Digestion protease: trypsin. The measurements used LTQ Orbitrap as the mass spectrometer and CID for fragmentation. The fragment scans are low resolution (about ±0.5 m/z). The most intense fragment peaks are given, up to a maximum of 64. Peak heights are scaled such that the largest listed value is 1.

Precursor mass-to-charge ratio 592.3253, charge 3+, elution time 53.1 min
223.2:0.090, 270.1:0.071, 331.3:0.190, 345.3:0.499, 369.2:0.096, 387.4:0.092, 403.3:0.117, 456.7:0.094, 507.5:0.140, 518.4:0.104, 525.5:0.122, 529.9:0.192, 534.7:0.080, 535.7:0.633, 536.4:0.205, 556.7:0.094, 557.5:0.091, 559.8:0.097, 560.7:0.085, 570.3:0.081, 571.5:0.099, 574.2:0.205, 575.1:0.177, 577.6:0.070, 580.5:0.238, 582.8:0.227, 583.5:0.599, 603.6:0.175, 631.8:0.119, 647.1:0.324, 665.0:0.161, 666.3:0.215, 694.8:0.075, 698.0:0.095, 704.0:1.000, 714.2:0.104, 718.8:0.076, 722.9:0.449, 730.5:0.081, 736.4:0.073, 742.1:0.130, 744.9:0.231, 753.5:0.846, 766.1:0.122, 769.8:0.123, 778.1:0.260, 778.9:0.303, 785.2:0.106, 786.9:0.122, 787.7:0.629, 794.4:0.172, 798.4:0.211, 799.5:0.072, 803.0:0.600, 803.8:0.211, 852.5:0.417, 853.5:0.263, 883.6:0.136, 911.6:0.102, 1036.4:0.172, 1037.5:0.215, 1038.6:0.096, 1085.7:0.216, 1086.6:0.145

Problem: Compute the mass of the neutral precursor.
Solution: M = (m/z − 1.00728) × 3 = 1773.954 Da.

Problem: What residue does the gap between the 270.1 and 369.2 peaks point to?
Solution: The observed gap, 99.1, agrees with the residue mass of valine (V), 99.1.

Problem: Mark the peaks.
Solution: 778.1 [y7], 345.3 [y10(3+) +ANA], 603.6 [y12(2+) +GN], 647.1 [y13(2+) +S], 704.0 [y14(2+) +N], 753.5 [y15(2+) +V], 803.0 [y16(2+) +V], 535.7 [y16(3+)], 852.5 [y17(2+) +V], 270.1 [b3 +AVV], 369.2 [b4 +V], 694.8 [y14-H2O(2+)]

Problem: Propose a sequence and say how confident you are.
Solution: AVVVNSGNANAFTGLKGR
Assignment confidence: confident, 99%

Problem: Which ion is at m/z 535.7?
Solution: Assignment for m/z 535.7: y16(3+), i.e. the last 16 residues (VVNSGNANAFTGLKGR), charge 3+.

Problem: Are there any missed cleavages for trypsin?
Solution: Yes, 1: after K16.